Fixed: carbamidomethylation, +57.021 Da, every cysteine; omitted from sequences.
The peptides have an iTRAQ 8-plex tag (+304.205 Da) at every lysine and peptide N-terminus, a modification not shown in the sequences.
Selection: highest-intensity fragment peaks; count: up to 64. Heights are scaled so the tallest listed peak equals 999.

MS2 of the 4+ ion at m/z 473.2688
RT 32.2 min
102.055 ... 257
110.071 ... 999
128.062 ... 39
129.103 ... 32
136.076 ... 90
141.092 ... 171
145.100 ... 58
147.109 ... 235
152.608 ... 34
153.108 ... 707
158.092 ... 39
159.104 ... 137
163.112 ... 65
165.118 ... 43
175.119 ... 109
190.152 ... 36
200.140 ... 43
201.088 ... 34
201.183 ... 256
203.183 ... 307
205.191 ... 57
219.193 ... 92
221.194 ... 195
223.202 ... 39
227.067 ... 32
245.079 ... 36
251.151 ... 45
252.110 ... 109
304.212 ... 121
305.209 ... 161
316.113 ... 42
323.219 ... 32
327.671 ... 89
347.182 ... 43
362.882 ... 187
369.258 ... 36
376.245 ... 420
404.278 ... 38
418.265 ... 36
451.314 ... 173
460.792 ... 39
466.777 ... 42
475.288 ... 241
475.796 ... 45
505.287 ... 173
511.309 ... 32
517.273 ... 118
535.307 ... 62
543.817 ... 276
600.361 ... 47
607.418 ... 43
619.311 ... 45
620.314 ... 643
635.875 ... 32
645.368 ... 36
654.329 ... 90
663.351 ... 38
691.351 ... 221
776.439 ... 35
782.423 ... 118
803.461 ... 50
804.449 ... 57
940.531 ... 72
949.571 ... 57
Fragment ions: 451.314 (y1 +K) | 607.418 (y2 +R) | 304.212 (y2 2+) | 418.265 (y4 2+ +LD) | 949.571 (y5 +N) | 475.288 (y5 2+) | 543.817 (y6 2+ +H) | 362.882 (y6 3+) | 600.361 (y7 2+ +L) | 635.875 (y8 2+ +A) | 376.245 (b1 +A) | 505.287 (b2 +E) | 620.314 (b3 +D) | 691.351 (b4 +A) | 804.449 (b5 +L) | 466.777 (y5-NH3 2+) | 535.307 (y6-NH3 2+) | 776.439 (a5) | 251.151 (internal LH) | 252.110 (internal HN) | 316.113 (internal EDA) | 102.055 (immonium E) | 110.071 (immonium H) | 305.209 (intact tag)
Sequences that fit:
  AEDALHNLDRK (very high)
PTMs: only the fixed ones
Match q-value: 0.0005
Measured neutral mass: 1889.046 Da

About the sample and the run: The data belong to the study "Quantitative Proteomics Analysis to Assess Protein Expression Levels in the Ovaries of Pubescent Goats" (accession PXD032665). Organism of origin: Capra hircus. The sample: strain: Anhui white goat; material: ovary; itraq mix: prepubertal and pubertal ovaries. Protein cleavage by trypsin. The mass spectrometer used for acquisition was Q Exactive HF.